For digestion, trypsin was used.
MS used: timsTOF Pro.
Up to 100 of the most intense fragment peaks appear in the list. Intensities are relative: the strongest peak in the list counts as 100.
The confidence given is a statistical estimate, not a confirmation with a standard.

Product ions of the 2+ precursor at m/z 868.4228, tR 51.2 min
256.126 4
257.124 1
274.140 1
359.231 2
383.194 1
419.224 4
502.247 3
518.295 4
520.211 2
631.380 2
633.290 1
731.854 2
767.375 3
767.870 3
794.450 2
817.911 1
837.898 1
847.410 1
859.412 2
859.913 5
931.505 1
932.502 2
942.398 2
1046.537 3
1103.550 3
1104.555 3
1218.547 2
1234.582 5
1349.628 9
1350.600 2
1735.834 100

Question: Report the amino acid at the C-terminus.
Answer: Lysine, K.

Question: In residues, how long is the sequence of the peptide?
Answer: 16 residues long.

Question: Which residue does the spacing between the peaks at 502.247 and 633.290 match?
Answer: The two peaks differ by 131.043; this matches methionine (M), residue mass 131.040.

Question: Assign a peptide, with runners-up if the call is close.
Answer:
- TTAIDMGDHYLVNGTK - 99%

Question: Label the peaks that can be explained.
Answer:
- b3-H2O, 256.126
- b3, 274.140
- y4, 419.224
- b5, 502.247
- y5, 518.295
- y6, 631.380
- b6, 633.290
- y13²⁺, 731.854
- y14²⁺, 767.375
- y14²⁺ iso1, 767.870
- y7, 794.450
- y15²⁺, 817.911
- parent-H2O²⁺, 859.412
- parent-NH3²⁺, 859.913
- y8, 931.505
- b9, 942.398
- y9, 1046.537
- y10, 1103.550
- y10 iso1, 1104.555
- b11, 1218.547
- y11, 1234.582
- y12, 1349.628
- parent, 1735.834